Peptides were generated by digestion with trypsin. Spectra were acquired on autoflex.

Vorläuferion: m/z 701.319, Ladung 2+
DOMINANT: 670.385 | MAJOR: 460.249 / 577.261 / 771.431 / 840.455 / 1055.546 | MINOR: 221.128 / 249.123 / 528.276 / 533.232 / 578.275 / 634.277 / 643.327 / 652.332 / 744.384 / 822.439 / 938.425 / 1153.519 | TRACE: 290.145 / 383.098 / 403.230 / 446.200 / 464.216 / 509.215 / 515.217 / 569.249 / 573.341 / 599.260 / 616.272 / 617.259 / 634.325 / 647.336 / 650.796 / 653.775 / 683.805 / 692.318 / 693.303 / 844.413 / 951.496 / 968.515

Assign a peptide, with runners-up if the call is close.
TFSQS(ph)TPIGLDR
Match probability: 95%

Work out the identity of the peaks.
- y6, 670.385
- y4, 460.249
- y8-H3PO4, 840.455
- y10-H3PO4, 1055.546
- y7, 771.431
- y10++, 577.261
- parent-H3PO4++, 652.332
- a2, 221.128
- y8, 938.425
- y10-H3PO4++, 528.276
- y10, 1153.519
- b6-H3PO4, 634.277
- b5-H3PO4, 533.232
- b2, 249.123
- y9-H3PO4, 968.515
- y5, 573.341
- y3, 403.230
- y11++, 650.796
- parent-H2O++, 692.318
- b4, 464.216
- b4-H2O, 446.200
- y2, 290.145
- b8-H3PO4, 844.413